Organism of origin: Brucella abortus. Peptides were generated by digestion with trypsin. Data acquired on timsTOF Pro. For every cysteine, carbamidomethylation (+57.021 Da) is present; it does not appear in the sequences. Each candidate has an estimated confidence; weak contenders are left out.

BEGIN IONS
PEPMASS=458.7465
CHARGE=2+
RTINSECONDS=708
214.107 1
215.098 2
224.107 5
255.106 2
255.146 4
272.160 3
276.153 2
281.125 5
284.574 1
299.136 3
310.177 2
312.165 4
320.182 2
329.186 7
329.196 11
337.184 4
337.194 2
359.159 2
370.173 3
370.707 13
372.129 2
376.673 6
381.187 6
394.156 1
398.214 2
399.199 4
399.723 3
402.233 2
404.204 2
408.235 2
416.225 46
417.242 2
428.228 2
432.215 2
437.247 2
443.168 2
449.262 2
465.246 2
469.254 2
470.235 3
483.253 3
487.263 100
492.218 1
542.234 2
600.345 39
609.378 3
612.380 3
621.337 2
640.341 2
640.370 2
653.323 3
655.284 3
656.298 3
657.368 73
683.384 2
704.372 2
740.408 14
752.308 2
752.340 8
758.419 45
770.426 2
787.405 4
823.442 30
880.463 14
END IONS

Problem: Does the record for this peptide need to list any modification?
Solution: No modifications to list.

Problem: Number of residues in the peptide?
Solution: Number of residues: 10.

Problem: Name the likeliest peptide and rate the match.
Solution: GTTGLASGPR (almost certain)

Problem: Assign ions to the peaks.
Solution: 255.146 is y2-17; 272.160 is int. TGL; 299.136 is b4-18; 312.165 is y3-17; 320.182 is y7-18^2; 329.186 is y7^2; 329.196 is y3; 370.707 is y8-18^2; 398.214 is y4-18; 399.199 is y4-17; 416.225 is y4; 469.254 is y5-18; 470.235 is y5-17; 483.253 is b6-18; 487.263 is y5; 600.345 is y6; 640.341 is y7-17; 657.368 is y7; 740.408 is y8-18; 758.419 is y8